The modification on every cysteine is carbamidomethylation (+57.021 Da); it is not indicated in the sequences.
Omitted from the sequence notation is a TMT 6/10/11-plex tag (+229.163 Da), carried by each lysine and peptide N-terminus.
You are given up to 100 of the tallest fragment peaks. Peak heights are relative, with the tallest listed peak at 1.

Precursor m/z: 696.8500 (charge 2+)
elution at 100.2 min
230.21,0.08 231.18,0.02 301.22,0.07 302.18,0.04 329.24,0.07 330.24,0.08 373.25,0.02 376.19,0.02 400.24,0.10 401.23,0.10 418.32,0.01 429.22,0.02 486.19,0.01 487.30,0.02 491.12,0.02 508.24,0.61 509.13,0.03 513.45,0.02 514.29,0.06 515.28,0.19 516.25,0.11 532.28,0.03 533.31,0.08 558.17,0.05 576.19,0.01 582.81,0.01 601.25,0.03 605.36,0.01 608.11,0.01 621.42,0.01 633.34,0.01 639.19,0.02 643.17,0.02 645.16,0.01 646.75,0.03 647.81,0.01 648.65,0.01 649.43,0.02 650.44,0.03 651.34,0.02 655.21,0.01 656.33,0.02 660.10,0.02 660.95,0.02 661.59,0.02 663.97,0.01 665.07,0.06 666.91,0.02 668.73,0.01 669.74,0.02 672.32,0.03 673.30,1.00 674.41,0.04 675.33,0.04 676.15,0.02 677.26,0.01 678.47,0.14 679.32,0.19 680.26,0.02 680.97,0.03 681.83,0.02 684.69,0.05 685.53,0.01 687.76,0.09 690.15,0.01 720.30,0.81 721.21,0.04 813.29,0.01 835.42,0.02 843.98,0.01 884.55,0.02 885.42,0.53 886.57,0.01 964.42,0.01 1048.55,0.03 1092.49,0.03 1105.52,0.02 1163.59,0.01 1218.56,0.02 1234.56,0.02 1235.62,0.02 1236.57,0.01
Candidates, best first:
1. AQEDPDYGLR (99%)
Modifications: only the fixed ones
Chemical formula: C57[13C]4H94N15[15N]O21
Calculated mass: 1391.6884 Da
Source protein: Catalase (Cat, P04762)
Location: 254-263
Protein's organism: Rattus norvegicus
Observed mass: 1391.685 Da
Specificity: one end was not made by the enzyme
Fragment matches: 301.22 [b_1+], 508.24 [y_4+], 509.13 [y_4+ isotope], 558.17 [b_3+], 673.30 [b_4+], 674.41 [b_4+ isotope], 687.76 [prec-H2O++], 720.30 [y_6+], 721.21 [y_6+ isotope], 885.42 [b_6+], 886.57 [b_6+ isotope], 1048.55 [b_7+], 1092.49 [y_9+], 1218.56 [b_9+]

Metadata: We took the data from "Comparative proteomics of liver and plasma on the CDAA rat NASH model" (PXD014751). Sample organism: Rattus norvegicus. Recorded for this sample: strain: Han Wistar (RjHan:WI); time: 12 weeks on diet; diet: CDAA and CSAA animals mixed in one TMT plex. Enzyme: trypsin. MS/MS on Orbitrap Fusion Lumos, fragmentation by CID. Fragments were measured at unit resolution, so match them within 0.5 m/z.